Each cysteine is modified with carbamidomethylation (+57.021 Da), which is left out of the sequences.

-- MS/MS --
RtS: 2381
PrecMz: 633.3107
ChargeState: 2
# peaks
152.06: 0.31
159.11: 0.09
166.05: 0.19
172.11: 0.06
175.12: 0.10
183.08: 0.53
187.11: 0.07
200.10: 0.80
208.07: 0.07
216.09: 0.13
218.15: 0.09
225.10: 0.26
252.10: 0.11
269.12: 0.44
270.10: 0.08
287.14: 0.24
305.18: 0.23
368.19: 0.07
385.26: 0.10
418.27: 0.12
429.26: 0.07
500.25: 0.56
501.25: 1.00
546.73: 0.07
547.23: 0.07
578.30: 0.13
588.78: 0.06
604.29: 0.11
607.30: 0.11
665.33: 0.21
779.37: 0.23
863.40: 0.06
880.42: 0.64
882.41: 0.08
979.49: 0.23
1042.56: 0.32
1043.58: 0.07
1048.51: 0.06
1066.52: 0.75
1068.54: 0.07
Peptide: AQSVTNSCLSAK (prob. 99%)
Modifications: only the fixed ones | Calculated monoisotopic mass: 1264.6082 Da | Precursor neutral mass: 1264.607 Da | Order not fixed by the main ion series: A1-Q2, A11-K12
Fragment matches: {"159.11": "int SV-CO", "172.11": "a2", "183.08": "b2-NH3", "187.11": "int SV", "200.10": "b2", "218.15": "y2", "269.12": "b3-H2O", "287.14": "b3", "305.18": "y3", "368.19": "b4-H2O", "418.27": "y4", "578.30": "y5", "588.78": "y11-H2O 2+", "665.33": "y6", "779.37": "y7", "863.40": "y8-NH3", "880.42": "y8", "979.49": "y9", "1048.51": "y10-H2O", "1066.52": "y10"}

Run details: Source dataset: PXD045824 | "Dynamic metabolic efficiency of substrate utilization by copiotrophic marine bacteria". The study's record names Alteromonas macleodii and Ruegeria pomeroyi DSS-3. The sample was digested using trypsin. The spectra were recorded on Orbitrap Fusion.